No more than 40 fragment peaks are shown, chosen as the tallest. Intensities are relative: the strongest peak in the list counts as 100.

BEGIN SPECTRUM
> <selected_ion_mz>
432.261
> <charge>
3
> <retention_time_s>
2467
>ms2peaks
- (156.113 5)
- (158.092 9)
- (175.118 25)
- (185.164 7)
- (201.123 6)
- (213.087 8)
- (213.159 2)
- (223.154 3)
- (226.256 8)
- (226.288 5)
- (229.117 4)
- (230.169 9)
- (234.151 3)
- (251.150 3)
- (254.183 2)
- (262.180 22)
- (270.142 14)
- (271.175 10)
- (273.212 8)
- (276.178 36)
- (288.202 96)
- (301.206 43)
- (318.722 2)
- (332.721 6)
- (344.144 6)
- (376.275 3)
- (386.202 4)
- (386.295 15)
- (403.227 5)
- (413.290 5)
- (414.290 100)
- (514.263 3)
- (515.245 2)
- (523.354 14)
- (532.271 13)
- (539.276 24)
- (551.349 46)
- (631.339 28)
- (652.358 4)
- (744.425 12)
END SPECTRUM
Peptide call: (+229.16)-ALHLVEDLR, probability 99%
Modified residues: a TMT 6/10/11-plex tag on the N-terminus
Formula: C55[13C]4H100N15[15N]O16
Theoretical neutral mass: 1293.7608 Da
Share of listed intensity explained: 83%
Neutral mass: 1293.761 Da
Residues whose order the peaks leave open: none
Assigned peaks: {"175.118": "y1", "288.202": "y2", "403.227": "y3", "532.271": "y4", "631.339": "y5", "744.425": "y6", "301.206": "b1", "414.290": "b2", "551.349": "b3", "276.178": "b3^2+", "332.721": "b4^2+", "158.092": "y1-NH3", "271.175": "y2-NH3", "386.202": "y3-NH3", "514.263": "y4-H2O", "515.245": "y4-NH3", "273.212": "a1", "386.295": "a2", "523.354": "a3", "185.164": "LV-CO internal", "201.123": "VE-CO internal", "213.159": "LV internal", "223.154": "LH-CO internal", "229.117": "VE internal", "251.150": "LH internal", "344.144": "VED internal", "230.169": "cleaved tag"}

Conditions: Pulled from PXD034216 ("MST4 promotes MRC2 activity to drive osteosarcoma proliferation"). The origin of the sample is Homo sapiens. Digestion of the proteins employed trypsin. Fragmentation: HCD; instrument: Orbitrap Fusion.